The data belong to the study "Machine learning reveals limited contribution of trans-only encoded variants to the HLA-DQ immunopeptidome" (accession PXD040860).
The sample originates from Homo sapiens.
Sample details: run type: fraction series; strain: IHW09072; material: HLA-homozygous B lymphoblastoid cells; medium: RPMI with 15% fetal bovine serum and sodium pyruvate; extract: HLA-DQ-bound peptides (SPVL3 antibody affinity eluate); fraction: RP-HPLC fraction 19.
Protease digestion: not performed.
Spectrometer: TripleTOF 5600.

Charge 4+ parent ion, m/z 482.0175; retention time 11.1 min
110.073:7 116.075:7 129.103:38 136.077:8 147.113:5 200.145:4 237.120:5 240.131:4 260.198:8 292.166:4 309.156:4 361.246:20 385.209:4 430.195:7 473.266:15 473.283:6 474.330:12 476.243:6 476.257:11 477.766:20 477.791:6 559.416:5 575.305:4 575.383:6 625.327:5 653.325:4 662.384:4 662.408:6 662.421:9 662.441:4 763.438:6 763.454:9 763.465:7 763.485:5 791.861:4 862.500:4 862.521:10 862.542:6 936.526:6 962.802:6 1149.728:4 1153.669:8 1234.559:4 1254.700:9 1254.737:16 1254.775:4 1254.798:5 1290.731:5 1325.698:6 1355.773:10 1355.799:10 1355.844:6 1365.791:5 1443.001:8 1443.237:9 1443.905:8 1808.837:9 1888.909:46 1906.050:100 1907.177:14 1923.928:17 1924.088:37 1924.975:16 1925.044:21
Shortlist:
  AKESGPTTYKVTSTLTIK: near certain
Calculated monoisotopic mass: 1924.0517 Da | Precursor mass error: -5.6 ppm | Share of listed intensity explained: 31% | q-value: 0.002 | Neutral mass: 1924.041 Da
Interpreted peaks:
110.073 7 n/a
116.075 7 n/a
129.103 38 y1-H2O
136.077 8 imm. Y
147.113 5 y1
200.145 4 b2
237.120 5 b5²⁺
240.131 4 n/a
260.198 8 y2
292.166 4 n/a
309.156 4 n/a
361.246 20 y3
385.209 4 n/a
430.195 7 n/a
473.266 15 n/a
473.283 6 n/a
474.330 12 y4
476.243 6 n/a
476.257 11 n/a
477.766 20 parent-NH3⁴⁺
477.791 6 n/a
559.416 5 n/a
575.305 4 n/a
575.383 6 y5
625.327 5 n/a
653.325 4 b7-H2O
662.384 4 n/a
662.408 6 y6
662.421 9 n/a
662.441 4 n/a
763.438 6 n/a
763.454 9 y7
763.465 7 n/a
763.485 5 n/a
791.861 4 n/a
862.500 4 n/a
862.521 10 y8
862.542 6 n/a
936.526 6 n/a
962.802 6 n/a
1149.728 4 n/a
1153.669 8 y10
1234.559 4 n/a
1254.700 9 n/a
1254.737 16 y11
1254.775 4 n/a
1254.798 5 n/a
1290.731 5 n/a
1325.698 6 n/a
1355.773 10 y12
1355.799 10 n/a
1355.844 6 n/a
1365.791 5 n/a
1443.001 8 n/a
1443.237 9 n/a
1443.905 8 n/a
1808.837 9 n/a
1888.909 46 n/a
1906.050 100 n/a
1907.177 14 n/a
1923.928 17 n/a
1924.088 37 n/a
1924.975 16 n/a
1925.044 21 parent